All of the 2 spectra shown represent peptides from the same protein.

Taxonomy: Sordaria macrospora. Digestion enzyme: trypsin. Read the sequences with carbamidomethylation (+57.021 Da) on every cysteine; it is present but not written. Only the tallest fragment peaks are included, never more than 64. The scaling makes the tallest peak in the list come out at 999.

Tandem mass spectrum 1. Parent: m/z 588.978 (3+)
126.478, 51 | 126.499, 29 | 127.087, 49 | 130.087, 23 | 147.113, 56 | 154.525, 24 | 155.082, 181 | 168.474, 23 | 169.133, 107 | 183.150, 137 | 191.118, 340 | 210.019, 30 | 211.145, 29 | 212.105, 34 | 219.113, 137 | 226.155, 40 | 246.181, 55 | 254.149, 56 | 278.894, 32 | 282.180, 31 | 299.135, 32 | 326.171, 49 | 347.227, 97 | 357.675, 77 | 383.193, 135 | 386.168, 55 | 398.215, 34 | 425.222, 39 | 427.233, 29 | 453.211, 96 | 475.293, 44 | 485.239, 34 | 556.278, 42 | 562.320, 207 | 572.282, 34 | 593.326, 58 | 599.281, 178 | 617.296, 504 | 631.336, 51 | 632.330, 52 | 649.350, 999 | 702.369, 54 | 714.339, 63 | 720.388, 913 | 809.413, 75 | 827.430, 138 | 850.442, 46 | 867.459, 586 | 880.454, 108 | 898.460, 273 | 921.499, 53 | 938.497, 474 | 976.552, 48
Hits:
  GPVESFPLAFASSQTVK | high
Fragment assignments: 127.087 [a2], 130.087 [y1-NH3], 147.113 [y1], 155.082 [b2], 183.150 [internal PL-CO], 191.118 [internal AF-CO], 211.145 [internal PL], 219.113 [internal AF], 226.155 [a3], 246.181 [y2], 254.149 [b3], 282.180 [internal PLA], 326.171 [internal PVE], 347.227 [y3], 383.193 [b4], 425.222 [y8-H2O^2], 475.293 [y4], 562.320 [y5], 599.281 [b6-H2O], 617.296 [b6], 631.336 [y6-H2O], 632.330 [y6-NH3], 649.350 [y6], 702.369 [y7-H2O], 714.339 [b7], 720.388 [y7], 809.413 [b8-H2O], 827.430 [b8], 850.442 [y8-NH3], 867.459 [y8], 880.454 [b9-H2O], 898.460 [b9], 938.497 [y9]

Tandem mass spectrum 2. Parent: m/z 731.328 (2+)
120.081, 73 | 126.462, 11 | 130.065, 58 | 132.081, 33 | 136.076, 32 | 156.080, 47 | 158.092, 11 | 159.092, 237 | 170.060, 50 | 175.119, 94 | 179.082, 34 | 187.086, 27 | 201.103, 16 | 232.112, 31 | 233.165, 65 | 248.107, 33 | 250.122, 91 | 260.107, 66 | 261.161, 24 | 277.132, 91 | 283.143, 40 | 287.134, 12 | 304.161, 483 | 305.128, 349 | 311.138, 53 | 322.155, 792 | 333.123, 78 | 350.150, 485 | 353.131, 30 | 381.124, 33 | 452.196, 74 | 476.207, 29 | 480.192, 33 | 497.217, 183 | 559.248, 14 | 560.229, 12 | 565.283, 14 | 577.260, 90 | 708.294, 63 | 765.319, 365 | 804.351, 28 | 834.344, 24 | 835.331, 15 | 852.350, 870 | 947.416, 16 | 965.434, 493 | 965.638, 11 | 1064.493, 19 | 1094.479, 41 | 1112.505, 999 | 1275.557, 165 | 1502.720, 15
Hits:
  WYFLSGMTGDER | high
Fragment assignments: 120.081 [immonium F], 136.076 [immonium Y], 158.092 [y1-NH3], 159.092 [immonium W], 175.119 [y1], 233.165 [internal FL-CO], 261.161 [internal FL], 283.143 [internal YF-CO], 287.134 [y2-NH3], 304.161 [y2], 311.138 [internal YF], 322.155 [a2], 350.150 [b2], 476.207 [y4], 497.217 [b3], 559.248 [y5-H2O], 560.229 [y5-NH3], 577.260 [y5], 708.294 [y6], 765.319 [y7], 834.344 [y8-H2O], 835.331 [y8-NH3], 852.350 [y8], 947.416 [y9-H2O], 965.434 [y9], 1112.505 [y10], 1275.557 [y11]

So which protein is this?
7alpha-cephem-methoxylase P8 chain (SMACR_02342, A0A8S8ZXA4).

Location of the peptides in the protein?
GPVESFPLAFASSQTVK (192-208), WYFLSGMTGDER (238-249).

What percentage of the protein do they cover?
Residues covered: 29; residues in the protein: 304; coverage: 10%.